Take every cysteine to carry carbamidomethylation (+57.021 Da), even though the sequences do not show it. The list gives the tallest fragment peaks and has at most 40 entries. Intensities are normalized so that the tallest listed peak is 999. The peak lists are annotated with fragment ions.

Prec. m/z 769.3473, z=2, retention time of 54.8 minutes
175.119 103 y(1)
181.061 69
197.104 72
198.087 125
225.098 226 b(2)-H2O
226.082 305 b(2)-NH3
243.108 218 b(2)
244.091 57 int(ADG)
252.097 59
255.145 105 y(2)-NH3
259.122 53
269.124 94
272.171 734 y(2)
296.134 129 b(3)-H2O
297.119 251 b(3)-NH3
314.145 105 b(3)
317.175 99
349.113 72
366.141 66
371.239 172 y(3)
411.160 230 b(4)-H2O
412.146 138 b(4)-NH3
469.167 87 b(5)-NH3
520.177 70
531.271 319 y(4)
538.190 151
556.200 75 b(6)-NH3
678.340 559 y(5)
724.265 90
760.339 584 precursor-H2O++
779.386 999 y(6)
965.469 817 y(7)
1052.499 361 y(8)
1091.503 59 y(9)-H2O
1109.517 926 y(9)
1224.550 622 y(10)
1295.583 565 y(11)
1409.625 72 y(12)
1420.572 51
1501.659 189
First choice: QNADGSWTFCVPR (confidence 0.99)
Chemical formula: C66H96N20O21S | Error: +1.4 ppm | Backbone bonds with an ion: 12 of 12 | Protein match: FAD dependent oxidoreductase domain-containing protein (SMACR_02862, A0A8S8ZS38) | Position in protein: 261-273 | Protein's organism: Sordaria macrospora | Precursor neutral mass: 1536.680 Da | Residues whose order the peaks leave open: none

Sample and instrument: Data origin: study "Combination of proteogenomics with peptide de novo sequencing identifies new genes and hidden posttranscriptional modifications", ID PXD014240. Organism of origin: Sordaria macrospora. Recorded for this sample: strain: R19027 (wild type); genotype: wild type; genome: PRJNA391581; material: mycelium; time: 7 days; medium: BMM liquid medium; method: trypsin digestion, pH 8. Protease used: trypsin.